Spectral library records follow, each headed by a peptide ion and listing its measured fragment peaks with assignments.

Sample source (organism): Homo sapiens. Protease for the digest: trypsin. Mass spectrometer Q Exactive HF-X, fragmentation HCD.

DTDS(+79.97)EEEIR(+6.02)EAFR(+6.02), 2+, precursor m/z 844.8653
```text
399.246 | 20 "y3";
402.250 | 30 "y6++";
466.771 | 19 "y7++";
528.288 | 15 "y4";
531.293 | 32 "y8++";
595.814 | 37 "y9++";
630.325 | 81 "y10-H3PO4++";
673.381 | 11 "y5-NH3";
679.320 | 23 "y10++";
687.837 | 21 "y11-H3PO4++";
728.826 | 10;
729.352 | 20;
738.362 | 252 "y12-H3PO4++";
748.437 | 113;
752.362 | 14;
765.360 | 12;
774.364 | 15;
778.352 | 23 "y12-H2O++";
786.871 | 119;
787.367 | 150;
788.389 | 14;
795.876 | 1000 "precursor-H3PO4++";
796.245 | 11;
803.491 | 10 "y6";
804.881 | 65;
812.425 | 12;
835.854 | 22 "precursor-H2O++";
836.353 | 31 "precursor-NH3++";
861.527 | 19;
862.518 | 10;
915.507 | 11 "y7-NH3";
998.578 | 14;
1044.546 | 10 "y8-NH3";
1263.545 | 10 "b11-H3PO4";
1410.610 | 18 "b12-H3PO4"
```
Probability correct: 0.99